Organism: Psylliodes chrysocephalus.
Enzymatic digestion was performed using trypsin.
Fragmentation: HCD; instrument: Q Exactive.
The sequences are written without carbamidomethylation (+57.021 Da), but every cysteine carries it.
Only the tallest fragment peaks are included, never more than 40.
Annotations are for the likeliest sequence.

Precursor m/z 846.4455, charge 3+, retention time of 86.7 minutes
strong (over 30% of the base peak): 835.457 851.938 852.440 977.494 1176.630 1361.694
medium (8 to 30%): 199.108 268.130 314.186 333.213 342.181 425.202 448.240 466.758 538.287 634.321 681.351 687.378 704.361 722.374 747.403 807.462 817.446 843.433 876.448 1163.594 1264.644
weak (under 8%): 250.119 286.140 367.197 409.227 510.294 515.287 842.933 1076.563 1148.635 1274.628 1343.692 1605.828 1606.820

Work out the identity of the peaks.
333.213 [y3 +SVK] | 448.240 [y4 +D] | 634.321 [y5 +W] | 747.403 [y6 +L] | 876.448 [y7 +E] | 977.494 [y8 +T] | 1076.563 [y9 +V] | 1163.594 [y10 +S] | 1264.644 [y11 +T] | 1361.694 [y12 +P] | 681.351 [y12^2] | 1605.828 [y14 +PF] | 851.938 [y15^2 +P] | 425.202 [b4] | 538.287 [b5 +L] | 722.374 [b7 +PS] | 835.457 [b8 +L] | 1176.630 [b11 +PPF] | 1343.692 [y12-H2O] | 842.933 [y15-H2O^2] | 843.433 [y15-NH3^2] | 704.361 [b7-H2O] | 817.446 [b8-H2O] | 510.294 [a5] | 807.462 [a8] | 1148.635 [a11] | 199.108 [int(PT)] | 268.130 [int(PTS-H2O)] | 286.140 [int(PTS)] | 342.181 [int(PPF)] | 852.440 [y15^2 iso1] | 1606.820 [y14 iso1]

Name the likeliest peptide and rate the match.
PPTELPSLPPFPTSVTELWDSVK
Chance of being right: 0.99

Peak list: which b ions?
b4, b5, b7, b8 and b11.

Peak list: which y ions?
y3, y4, y5, y6, y7, y8, y9, y10, y11, y12, y14 and y15.